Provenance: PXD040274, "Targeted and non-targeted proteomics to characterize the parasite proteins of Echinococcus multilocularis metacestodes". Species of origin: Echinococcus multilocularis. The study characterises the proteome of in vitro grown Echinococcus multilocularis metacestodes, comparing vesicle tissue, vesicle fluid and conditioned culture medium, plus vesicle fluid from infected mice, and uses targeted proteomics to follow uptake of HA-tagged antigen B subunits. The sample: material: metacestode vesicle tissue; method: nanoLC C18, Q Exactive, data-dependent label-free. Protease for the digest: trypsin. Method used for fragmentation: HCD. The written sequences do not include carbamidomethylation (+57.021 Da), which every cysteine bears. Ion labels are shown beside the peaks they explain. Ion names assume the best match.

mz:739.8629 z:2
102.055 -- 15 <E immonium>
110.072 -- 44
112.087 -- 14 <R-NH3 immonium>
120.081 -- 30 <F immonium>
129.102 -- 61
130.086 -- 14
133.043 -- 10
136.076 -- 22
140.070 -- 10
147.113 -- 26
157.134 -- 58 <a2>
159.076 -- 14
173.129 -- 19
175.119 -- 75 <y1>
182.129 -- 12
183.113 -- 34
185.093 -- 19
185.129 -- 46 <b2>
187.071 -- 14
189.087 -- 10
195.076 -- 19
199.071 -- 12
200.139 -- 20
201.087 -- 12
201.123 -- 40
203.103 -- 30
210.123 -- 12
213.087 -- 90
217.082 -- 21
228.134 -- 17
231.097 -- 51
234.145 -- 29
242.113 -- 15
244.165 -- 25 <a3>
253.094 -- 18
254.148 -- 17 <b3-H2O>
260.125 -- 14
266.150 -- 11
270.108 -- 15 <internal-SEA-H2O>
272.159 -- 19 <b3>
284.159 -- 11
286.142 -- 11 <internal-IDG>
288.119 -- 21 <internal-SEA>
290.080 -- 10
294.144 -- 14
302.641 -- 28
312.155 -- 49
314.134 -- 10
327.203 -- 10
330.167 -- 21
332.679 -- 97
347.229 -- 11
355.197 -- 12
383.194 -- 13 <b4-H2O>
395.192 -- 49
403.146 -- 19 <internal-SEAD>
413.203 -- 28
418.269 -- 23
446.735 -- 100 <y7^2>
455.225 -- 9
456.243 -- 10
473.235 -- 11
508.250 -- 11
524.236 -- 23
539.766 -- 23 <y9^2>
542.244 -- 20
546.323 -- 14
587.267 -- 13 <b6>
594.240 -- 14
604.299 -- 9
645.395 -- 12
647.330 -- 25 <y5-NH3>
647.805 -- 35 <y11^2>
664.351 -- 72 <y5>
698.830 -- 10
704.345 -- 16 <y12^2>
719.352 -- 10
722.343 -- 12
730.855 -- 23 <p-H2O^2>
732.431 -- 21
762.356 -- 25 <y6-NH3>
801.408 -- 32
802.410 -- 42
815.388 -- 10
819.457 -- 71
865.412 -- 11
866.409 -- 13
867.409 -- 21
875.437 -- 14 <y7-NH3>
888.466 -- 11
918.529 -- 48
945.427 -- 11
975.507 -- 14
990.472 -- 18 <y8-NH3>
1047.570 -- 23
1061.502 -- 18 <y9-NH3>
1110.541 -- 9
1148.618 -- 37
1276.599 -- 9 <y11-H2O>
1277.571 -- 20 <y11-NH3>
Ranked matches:
#1 ALSEADIDGFRER (confident, 99%)
Monoisotopic mass: 1477.7161 Da | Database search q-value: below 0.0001 | From protein: Initiation factor eif gamma (EmuJ_000683000, A0A068YAJ6) | Location: 453-465 | Order not shown by the fragments: A5-D6, I7-D8, G9-E12
Looks chimeric with: ETVTEVSSVQALSK/2 at m/z 739.39, with y1 147.113, b2 231.097, y2 234.145, b3 330.167, y3 347.229, y4 418.269, y5 546.323, y6 645.395, y8 819.457, y9 918.529, y10 1047.570, y11 1148.618